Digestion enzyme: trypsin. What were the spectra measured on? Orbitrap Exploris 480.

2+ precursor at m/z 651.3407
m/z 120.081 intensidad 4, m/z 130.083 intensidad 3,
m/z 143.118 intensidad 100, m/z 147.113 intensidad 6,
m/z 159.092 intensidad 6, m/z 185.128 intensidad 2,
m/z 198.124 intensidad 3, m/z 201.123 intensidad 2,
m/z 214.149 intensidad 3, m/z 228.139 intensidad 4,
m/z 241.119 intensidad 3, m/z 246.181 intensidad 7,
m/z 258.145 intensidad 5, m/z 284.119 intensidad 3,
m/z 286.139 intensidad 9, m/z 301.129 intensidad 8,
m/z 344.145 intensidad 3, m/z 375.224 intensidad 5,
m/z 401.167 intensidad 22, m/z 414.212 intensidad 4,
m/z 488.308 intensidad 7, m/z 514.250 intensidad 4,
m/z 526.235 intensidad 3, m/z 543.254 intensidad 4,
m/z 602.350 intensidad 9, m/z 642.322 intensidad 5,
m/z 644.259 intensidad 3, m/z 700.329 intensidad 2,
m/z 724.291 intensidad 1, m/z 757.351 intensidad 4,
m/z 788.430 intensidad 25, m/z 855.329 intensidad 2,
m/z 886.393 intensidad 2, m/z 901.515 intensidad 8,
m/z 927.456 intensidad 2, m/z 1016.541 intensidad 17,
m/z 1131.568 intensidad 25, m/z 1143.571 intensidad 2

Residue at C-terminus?
Lysine, i.e. K.

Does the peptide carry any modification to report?
Yes, it bears carbamidomethylation on the N-terminus.

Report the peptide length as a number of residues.
Residue count: 10.

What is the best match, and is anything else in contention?
[+57.0215]-IDDIWNLEVK
Estimated confidence: high

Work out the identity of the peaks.
147.113 is y1, 246.181 is y2, 375.224 is y3, 488.308 is y4, 602.350 is y5, 788.430 is y6, 901.515 is y7, 1016.541 is y8, 1131.568 is y9, 286.139 is b2, 401.167 is b3, 514.250 is b4, 700.329 is b5, 927.456 is b7, 143.118 is a1, 258.145 is a2, 301.129 is internal WN, 344.145 is internal DDI, 414.212 is internal IWN, 543.254 is internal WNLE, 159.092 is immonium W